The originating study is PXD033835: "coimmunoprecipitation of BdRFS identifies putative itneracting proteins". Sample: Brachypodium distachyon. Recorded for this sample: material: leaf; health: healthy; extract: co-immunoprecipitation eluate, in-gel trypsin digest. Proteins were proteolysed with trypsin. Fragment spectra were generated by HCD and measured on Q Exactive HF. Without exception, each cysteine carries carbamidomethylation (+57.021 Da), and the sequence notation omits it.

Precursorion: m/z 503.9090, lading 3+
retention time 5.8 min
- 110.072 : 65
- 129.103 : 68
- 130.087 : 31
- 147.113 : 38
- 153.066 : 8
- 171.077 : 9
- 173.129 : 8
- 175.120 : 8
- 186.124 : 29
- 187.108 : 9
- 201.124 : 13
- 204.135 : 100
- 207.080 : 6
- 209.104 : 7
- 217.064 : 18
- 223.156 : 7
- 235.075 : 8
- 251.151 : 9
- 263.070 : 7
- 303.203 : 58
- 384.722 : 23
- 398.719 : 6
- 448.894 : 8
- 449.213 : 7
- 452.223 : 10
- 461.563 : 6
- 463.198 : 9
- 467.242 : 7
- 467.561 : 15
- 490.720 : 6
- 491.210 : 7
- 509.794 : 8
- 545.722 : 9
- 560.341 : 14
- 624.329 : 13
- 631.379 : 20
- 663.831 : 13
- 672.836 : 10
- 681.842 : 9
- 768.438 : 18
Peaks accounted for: y1 at 147.113 | y2 at 204.135 | y3 at 303.203 | y6 at 560.341 | y7 at 631.379 | y8 at 768.438 | y8^2+ at 384.722 | y10^2+ at 509.794 | y13^2+ at 624.329 | y14^2+ at 681.842 | b2 at 263.070 | y1-H2O at 129.103 | y1-NH3 at 130.087 | y2-H2O at 186.124 | y2-NH3 at 187.108 | y14-H2O^2+ at 672.836 | b11-H2O^2+ at 545.722 | a2 at 235.075 | int TV-CO at 173.129 | int TV at 201.124 | int HA at 209.104 | int HI-CO at 223.156 | int HI at 251.151 | imm(H) at 110.072
Potential peptides:
#1 M[Oxidation]S[Formyl]GGDHIHAGTVVGK, probability 85%
Mods: oxidation on M1 and formylation on S2
Elemental formula: C62H100N20O22S
Monoisotopic mass: 1508.7042 Da
Precursor error: +0.7 ppm
Explained intensity: 80%
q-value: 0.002